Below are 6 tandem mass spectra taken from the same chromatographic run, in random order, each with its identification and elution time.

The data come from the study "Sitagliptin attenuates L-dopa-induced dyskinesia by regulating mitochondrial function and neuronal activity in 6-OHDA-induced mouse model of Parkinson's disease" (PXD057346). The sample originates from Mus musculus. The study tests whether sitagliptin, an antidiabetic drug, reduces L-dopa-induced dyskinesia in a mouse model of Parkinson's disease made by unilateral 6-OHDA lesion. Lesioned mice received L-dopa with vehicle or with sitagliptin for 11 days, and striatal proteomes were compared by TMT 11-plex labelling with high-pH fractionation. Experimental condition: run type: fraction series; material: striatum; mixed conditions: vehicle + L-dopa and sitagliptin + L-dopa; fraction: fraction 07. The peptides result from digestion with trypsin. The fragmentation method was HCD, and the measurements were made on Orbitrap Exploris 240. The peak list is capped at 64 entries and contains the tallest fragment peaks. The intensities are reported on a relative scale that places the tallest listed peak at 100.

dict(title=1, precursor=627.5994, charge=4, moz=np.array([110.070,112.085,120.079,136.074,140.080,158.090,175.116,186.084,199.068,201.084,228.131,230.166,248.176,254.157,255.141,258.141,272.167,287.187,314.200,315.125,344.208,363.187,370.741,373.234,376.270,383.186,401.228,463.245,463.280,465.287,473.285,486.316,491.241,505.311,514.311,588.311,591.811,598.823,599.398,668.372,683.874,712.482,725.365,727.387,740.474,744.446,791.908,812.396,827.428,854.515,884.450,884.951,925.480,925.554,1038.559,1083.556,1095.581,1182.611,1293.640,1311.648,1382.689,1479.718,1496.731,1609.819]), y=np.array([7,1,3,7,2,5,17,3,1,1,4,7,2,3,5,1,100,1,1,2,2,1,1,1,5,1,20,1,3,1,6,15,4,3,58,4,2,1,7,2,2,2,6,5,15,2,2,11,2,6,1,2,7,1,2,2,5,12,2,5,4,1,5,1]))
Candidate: [TMT6plex]-GNLLINAESGLLSHDK[TMT6plex]DPR [99%]
Peak annotations: 110.070 is imm(H); 112.085 is imm(R-NH3); 158.090 is y1-NH3; 175.116 is y1; 186.084 is internal-NA; 201.084 is internal-AE; 228.131 is internal-NL; 230.166 is whole tag; 254.157 is y2-H2O; 255.141 is y2-NH3; 258.141 is internal-SGL; 272.167 is y2; 287.187 is b1; 314.200 is internal-LLS; 315.125 is internal-NAE; 373.234 is a2; 401.228 is b2; 473.285 is internal-DK[TMT6plex]; 486.316 is a3; 514.311 is b3; 588.311 is internal-DK[TMT6plex]D; 598.823 is y8++; 683.874 is y10++; 712.482 is a5; 725.365 is internal-HDK[TMT6plex]D; 727.387 is y11++; 740.474 is b5; 744.446 is y4; 791.908 is y12++; 827.428 is y13++; 854.515 is b6; 884.450 is y14++; 884.951 is y14++ iso1; 925.554 is b7; 1083.556 is y7
RT (min): 66.5

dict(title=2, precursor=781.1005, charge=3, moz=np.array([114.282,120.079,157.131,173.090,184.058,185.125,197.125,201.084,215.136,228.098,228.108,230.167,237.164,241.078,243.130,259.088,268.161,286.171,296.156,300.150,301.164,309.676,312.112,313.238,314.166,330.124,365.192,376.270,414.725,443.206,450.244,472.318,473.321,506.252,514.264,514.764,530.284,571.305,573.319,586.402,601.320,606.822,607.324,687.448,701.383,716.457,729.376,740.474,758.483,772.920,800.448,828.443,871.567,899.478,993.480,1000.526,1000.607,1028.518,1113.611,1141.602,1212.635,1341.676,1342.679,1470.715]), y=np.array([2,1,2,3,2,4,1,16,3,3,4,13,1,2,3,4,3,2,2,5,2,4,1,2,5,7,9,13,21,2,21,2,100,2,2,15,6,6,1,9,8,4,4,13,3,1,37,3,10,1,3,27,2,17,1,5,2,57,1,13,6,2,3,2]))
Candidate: [TMT6plex]-WNAQVAEIAEELATLPK[TMT6plex] [99%]
Peak annotations: 157.131 is internal-IA-CO; 173.090 is internal-AT; 185.125 is internal-IA; 197.125 is internal-TL-H2O; 201.084 is internal-AE; 215.136 is internal-TL; 230.167 is whole tag; 237.164 is y2++; 241.078 is internal-EE-H2O; 243.130 is internal-EI; 259.088 is internal-EE; 268.161 is internal-LAT-H2O; 286.171 is internal-LAT; 296.156 is internal-AEI-H2O; 300.150 is internal-VAE; 312.112 is internal-AEE-H2O; 314.166 is internal-AEI; 330.124 is internal-AEE; 376.270 is y1; 443.206 is internal-EIAE; 473.321 is y2; 530.284 is b2; 573.319 is a3; 586.402 is y3; 601.320 is b3; 687.448 is y4; 701.383 is a4; 729.376 is b4; 740.474 is y5-H2O; 758.483 is y5; 800.448 is a5; 828.443 is b5; 871.567 is y6; 899.478 is b6; 1000.526 is a7; 1000.607 is y7; 1028.518 is b7; 1113.611 is a8; 1141.602 is b8; 1212.635 is b9; 1341.676 is b10; 1342.679 is b10 iso1; 1470.715 is b11
RT (min): 120.0

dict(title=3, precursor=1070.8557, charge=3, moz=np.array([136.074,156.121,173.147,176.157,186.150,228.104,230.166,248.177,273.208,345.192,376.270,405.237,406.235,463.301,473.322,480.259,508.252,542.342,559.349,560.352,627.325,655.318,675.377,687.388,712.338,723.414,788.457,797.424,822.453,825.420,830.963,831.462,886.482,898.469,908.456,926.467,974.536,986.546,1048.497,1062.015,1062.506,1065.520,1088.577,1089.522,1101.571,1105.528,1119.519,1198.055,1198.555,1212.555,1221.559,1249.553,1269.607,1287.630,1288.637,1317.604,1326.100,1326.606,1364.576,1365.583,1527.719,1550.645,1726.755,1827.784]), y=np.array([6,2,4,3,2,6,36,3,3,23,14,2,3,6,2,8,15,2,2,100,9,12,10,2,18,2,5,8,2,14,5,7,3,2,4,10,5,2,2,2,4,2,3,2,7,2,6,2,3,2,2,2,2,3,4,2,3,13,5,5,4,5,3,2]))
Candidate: [TMT6plex]-DYFGLTYC[Carbamidomethyl]DADSQK[TMT6plex]NWLDPSK[TMT6plex] [99%]
Peak annotations: 136.074 is imm(Y); 230.166 is whole tag; 345.192 is b1; 376.270 is y1; 463.301 is y2; 480.259 is a2; 508.252 is b2; 542.342 is y3-H2O; 560.352 is y3; 627.325 is a3; 655.318 is b3; 675.377 is y4; 687.388 is internal-SQK[TMT6plex]N; 712.338 is b4; 723.414 is y8++; 788.457 is y5; 797.424 is a5; 822.453 is y10-NH3++; 825.420 is b5; 830.963 is y10++; 831.462 is y10++ iso1; 898.469 is a6; 908.456 is b6-H2O; 926.467 is b6; 974.536 is y6; 1088.577 is y7; 1089.522 is b7; 1221.559 is a8; 1249.553 is b8; 1317.604 is b18-NH3++; 1326.100 is b18++; 1364.576 is b9; 1365.583 is b9 iso1; 1550.645 is b11
RT (min): 92.7

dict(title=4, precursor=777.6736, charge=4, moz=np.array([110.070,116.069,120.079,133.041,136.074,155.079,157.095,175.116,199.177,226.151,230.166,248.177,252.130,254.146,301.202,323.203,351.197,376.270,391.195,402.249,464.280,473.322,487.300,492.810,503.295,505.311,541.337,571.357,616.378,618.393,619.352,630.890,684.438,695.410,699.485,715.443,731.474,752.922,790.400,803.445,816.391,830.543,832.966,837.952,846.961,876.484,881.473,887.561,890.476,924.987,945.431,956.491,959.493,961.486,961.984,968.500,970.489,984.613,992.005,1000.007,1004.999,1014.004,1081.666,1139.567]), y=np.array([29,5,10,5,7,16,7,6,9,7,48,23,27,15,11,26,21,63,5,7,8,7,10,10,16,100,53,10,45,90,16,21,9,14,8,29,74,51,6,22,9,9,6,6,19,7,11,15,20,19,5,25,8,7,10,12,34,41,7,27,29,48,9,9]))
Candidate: [TMT6plex]-ATTLVTSK[TMT6plex]EDTSSC[Carbamidomethyl]SPPGVLLEK[TMT6plex] [99%]
Peak annotations: 133.041 is imm(C(cam)); 155.079 is internal-PG; 157.095 is internal-GV; 230.166 is whole tag; 252.130 is internal-PPG; 254.146 is internal-PGV; 301.202 is b1; 351.197 is internal-PPGV; 376.270 is y1; 402.249 is b2; 464.280 is internal-PPGVL; 487.300 is y2-H2O; 492.810 is y7++; 503.295 is b3; 505.311 is y2; 541.337 is y8++; 616.378 is b4; 618.393 is y3; 630.890 is b8++; 695.410 is b9++; 715.443 is b5; 731.474 is y4; 752.922 is b10++; 803.445 is b11++; 830.543 is y5; 837.952 is b12-H2O++; 846.961 is b12++; 881.473 is b13-H2O++; 887.561 is y6; 890.476 is b13++; 961.486 is b14-H2O++; 961.984 is b14-NH3++; 970.489 is b14++; 984.613 is y7; 1004.999 is b15-H2O++; 1014.004 is b15++; 1081.666 is y8; 1139.567 is b18++
RT (min): 72.8

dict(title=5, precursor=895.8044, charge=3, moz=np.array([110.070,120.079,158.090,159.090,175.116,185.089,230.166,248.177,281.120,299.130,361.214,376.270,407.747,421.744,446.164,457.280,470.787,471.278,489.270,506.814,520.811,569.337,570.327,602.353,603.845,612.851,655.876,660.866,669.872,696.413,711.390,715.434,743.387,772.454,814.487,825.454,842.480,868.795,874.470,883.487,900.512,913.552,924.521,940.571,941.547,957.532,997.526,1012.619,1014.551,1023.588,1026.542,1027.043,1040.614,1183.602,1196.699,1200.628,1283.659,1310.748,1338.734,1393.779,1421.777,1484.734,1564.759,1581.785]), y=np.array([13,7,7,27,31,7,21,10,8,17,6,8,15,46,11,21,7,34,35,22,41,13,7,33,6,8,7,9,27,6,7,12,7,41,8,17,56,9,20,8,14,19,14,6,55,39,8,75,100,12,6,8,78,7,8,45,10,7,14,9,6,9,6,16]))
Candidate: [TMT6plex]-VREVEVVPSNM[Oxidation]WGGQGLLGASVR [99%]
Peak annotations: 158.090 is y1-NH3; 159.090 is imm(W); 175.116 is y1; 185.089 is internal-PS; 230.166 is whole tag; 281.120 is internal-PSN-H2O; 299.130 is internal-PSN; 361.214 is y3; 421.744 is b5++; 446.164 is internal-PSNM[Oxidation]; 471.278 is b6++; 489.270 is y5; 520.811 is b7++; 569.337 is b8++; 602.353 is y6; 603.845 is b9-H2O++; 612.851 is b9++; 660.866 is b10-H2O++; 669.872 is b10++; 696.413 is b4-NH3; 715.434 is y7; 743.387 is b11++; 772.454 is y8; 814.487 is a5; 825.454 is b5-NH3; 842.480 is b5; 874.470 is precursor-CH4SO+++; 883.487 is y9-NH3; 900.512 is y9; 913.552 is a6; 924.521 is b6-NH3; 941.547 is b6; 957.532 is y10; 997.526 is y11-NH3; 1012.619 is a7; 1014.551 is y11; 1023.588 is b7-NH3; 1040.614 is b7; 1183.602 is y12-NH3; 1200.628 is y12; 1283.659 is y13-CH4SO; 1310.748 is a10; 1338.734 is b10; 1421.777 is b11-CH4SO; 1484.734 is y15-CH4SO; 1581.785 is y16-CH4SO
RT (min): 74.8

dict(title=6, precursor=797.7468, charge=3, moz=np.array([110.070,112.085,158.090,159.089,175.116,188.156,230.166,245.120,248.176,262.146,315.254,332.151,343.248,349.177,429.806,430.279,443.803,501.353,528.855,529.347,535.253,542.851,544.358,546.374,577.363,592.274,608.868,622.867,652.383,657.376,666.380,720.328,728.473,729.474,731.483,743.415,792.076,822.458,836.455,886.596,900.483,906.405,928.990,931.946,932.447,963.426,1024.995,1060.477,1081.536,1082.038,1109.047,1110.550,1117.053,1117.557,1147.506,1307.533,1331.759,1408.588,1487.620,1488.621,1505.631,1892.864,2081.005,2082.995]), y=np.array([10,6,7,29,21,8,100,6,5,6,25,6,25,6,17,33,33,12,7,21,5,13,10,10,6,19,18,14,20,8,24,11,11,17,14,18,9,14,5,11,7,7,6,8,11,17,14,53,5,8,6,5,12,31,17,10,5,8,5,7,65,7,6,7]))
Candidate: [TMT6plex]-ISVK[TMT6plex]PTC[Carbamidomethyl]SPGWQGWSSR [99%]
Peak annotations: 112.085 is imm(R-NH3); 158.090 is y1-NH3; 159.089 is imm(W); 175.116 is y1; 230.166 is whole tag; 245.120 is y2-NH3; 262.146 is y2; 315.254 is a1; 332.151 is y3-NH3; 343.248 is b1; 349.177 is y3; 430.279 is b2; 443.803 is b4++; 501.353 is a3; 529.347 is b3; 535.253 is y4; 542.851 is b6++; 544.358 is internal-SVK[TMT6plex]; 592.274 is y5; 622.867 is b7++; 657.376 is b8-H2O++; 666.380 is b8++; 720.328 is y6; 743.415 is b10++; 792.076 is precursor-NH3+++; 836.455 is b11++; 886.596 is b4; 900.483 is b12++; 906.405 is y7; 928.990 is b13++; 931.946 is y14++; 932.447 is y14++ iso1; 963.426 is y8; 1024.995 is y16++; 1060.477 is y9; 1147.506 is y10; 1307.533 is y11; 1331.759 is b8; 1408.588 is y12; 1487.620 is y13-H2O; 1488.621 is y13-H2O iso1; 1505.631 is y13
RT (min): 62.8